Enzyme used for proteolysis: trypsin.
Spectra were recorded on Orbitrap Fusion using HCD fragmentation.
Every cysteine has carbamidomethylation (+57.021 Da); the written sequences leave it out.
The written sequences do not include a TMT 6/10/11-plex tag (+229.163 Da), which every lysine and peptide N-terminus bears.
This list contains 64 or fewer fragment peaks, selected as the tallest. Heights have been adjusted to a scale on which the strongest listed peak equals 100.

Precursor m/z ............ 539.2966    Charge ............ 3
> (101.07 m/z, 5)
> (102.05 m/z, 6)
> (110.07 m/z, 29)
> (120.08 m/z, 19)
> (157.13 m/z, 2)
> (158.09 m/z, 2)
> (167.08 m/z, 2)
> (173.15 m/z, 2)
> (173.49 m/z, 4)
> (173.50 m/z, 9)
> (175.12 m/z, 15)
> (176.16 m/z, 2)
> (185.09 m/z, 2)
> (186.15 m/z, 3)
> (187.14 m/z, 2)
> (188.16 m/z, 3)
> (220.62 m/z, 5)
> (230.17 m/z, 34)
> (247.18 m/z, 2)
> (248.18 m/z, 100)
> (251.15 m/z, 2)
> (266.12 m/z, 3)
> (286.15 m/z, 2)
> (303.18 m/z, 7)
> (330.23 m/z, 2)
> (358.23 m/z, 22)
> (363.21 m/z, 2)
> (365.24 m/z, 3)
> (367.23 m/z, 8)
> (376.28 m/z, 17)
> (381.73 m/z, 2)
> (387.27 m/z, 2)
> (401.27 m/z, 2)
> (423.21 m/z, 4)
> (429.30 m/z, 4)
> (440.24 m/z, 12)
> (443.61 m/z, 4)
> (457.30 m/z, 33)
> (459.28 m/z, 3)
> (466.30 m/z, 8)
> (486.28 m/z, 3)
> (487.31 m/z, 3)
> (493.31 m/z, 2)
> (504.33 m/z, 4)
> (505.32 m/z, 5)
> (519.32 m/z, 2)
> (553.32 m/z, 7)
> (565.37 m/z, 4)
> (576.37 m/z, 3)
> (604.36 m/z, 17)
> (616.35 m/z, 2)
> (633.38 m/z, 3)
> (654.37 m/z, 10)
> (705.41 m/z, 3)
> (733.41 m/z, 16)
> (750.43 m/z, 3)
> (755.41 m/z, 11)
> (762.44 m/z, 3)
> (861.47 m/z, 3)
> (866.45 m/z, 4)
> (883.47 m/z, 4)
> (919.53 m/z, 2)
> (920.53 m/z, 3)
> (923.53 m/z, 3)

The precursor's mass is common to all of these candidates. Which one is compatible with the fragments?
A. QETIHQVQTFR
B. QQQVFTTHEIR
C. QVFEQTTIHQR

Answer: C

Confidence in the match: confident
Peak labels: 175.12 (y1), 303.18 (y2), 440.24 (y3), 220.62 (y3++), 553.32 (y4), 654.37 (y5), 755.41 (y6), 883.47 (y7), 358.23 (b1), 457.30 (b2), 604.36 (b3), 733.41 (b4), 861.47 (b5), 158.09 (y1-NH3), 286.15 (y2-NH3), 423.21 (y3-NH3), 866.45 (y7-NH3), 330.23 (a1), 429.30 (a2), 576.37 (a3), 705.41 (a4), 251.15 (int. IH), 266.12 (int. HQ), 101.07 (immonium Q), 102.05 (immonium E), 110.07 (immonium H), 120.08 (immonium F), 230.17 (cleaved tag)